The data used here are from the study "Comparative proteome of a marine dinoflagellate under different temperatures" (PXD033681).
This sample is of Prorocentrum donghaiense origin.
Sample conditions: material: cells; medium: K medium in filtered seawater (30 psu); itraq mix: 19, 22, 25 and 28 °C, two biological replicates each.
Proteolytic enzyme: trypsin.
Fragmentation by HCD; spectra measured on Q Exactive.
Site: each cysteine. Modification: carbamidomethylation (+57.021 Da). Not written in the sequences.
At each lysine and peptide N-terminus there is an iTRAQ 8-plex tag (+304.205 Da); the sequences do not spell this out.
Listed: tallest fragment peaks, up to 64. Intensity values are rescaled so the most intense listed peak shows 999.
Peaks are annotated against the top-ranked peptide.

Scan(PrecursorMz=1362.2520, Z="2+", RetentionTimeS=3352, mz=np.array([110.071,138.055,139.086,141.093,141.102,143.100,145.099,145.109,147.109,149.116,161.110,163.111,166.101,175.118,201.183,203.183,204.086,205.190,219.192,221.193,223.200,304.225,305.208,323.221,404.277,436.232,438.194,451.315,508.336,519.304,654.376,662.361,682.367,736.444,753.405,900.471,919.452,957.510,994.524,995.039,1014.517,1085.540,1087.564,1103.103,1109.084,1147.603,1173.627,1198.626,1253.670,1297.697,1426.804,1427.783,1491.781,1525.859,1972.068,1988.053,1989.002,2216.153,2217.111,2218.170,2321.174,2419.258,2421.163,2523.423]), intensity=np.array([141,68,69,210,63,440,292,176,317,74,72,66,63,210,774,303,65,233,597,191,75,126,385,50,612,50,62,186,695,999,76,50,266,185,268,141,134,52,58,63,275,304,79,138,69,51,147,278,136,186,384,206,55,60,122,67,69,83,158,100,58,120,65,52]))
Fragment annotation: y1 +K = 451.32 | y2 +G = 508.34 | y4 +ID = 736.44 | y8 = 1173.63 | y10 +PR = 1426.80 | y11 +V = 1525.86 | y17++ = 1103.10 | b1 +V = 404.28 | b2 +D = 519.30 | b3 +Y = 682.37 | b4 +A = 753.41 | b5 +F = 900.47 | b6 +N = 1014.52 | b7 +A = 1085.54 | b8 +L = 1198.63 | b9 +V = 1297.70 | b15 = 1988.05 | b15++ = 994.52 | b17 +ID = 2216.15 | a3 = 654.38 | int. PPQD = 438.19 | whole tag = 305.21
Ranking:
1) VDYAFNALVPRPPQDIDGK [high]
PTMs: only the fixed ones
Matched intensity: 48%
Bonds covered: 13 of 18
Protein match: ATPTG10-like domain-containing protein (PCOR1329_LOCUS69107, A0ABN9WNQ5)
Neutral mass: 2722.489 Da